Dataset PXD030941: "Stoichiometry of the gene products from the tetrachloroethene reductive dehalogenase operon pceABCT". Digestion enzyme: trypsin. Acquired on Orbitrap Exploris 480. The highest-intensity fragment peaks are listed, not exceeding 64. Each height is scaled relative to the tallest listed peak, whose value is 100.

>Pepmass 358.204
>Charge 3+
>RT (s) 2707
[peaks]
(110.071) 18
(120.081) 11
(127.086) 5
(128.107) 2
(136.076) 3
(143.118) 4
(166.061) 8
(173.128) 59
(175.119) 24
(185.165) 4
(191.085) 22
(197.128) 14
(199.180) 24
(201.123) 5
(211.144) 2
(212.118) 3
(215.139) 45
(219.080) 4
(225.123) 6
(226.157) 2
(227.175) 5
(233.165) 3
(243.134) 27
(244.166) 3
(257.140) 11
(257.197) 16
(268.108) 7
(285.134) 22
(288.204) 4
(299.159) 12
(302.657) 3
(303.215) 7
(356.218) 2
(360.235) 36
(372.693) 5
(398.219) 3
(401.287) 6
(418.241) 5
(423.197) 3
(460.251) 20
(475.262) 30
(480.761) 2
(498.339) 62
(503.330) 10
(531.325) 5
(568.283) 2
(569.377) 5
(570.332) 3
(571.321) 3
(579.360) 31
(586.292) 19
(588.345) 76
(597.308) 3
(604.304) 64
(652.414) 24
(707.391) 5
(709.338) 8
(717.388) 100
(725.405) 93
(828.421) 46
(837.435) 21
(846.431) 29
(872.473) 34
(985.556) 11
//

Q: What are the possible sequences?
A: ILELEDGKR, 99%

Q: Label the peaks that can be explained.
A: [(175.119, "y1"), (199.180, "a2"), (227.175, "b2"), (302.657, "y5²⁺"), (303.215, "y2"), (356.218, "b3"), (360.235, "y3"), (475.262, "y4"), (586.292, "y5-H2O"), (604.304, "y5"), (717.388, "y6"), (828.421, "y7-H2O"), (846.431, "y7")]